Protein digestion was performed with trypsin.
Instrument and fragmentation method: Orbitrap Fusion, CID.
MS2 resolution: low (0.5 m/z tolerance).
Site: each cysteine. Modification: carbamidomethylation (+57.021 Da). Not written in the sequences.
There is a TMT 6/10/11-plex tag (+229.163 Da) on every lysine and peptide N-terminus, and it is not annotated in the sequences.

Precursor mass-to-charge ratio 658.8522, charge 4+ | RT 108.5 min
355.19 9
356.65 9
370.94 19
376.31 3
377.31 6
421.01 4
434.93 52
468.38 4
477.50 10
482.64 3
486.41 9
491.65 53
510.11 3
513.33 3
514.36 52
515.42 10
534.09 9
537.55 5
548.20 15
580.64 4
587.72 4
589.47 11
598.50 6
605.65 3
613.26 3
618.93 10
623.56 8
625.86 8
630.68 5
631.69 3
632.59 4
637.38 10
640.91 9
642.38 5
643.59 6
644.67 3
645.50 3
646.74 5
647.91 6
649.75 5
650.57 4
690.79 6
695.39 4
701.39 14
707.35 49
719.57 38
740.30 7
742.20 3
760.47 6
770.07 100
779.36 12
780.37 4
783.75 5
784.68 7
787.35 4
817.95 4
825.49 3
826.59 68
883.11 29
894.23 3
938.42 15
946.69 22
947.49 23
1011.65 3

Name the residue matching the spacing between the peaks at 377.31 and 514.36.
Difference 137.05, in line with histidine (H) (residue mass 137.06).

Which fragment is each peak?
y5 (637.38); y7 +AA (779.36); y11^2 (719.57); y12^2 +T (770.07); y13^2 +I (826.59); y14^2 +L (883.11); y15^2 +Q (947.49); y16^2 +E (1011.65); y17^3 +P (707.35); b1 +F (377.31); b2 +H (514.36); b4 +PE (740.30); b4^2 (370.94); b5^2 +Q (434.93); b6^2 +L (491.65); b7^2 +I (548.20); a2 (486.41); y14^3 or b8-18^2 (589.47); b2 M+1 (515.42); y7 M+1 (780.37)

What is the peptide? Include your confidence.
FHPEQLITGKEDAANNYAR (0.99)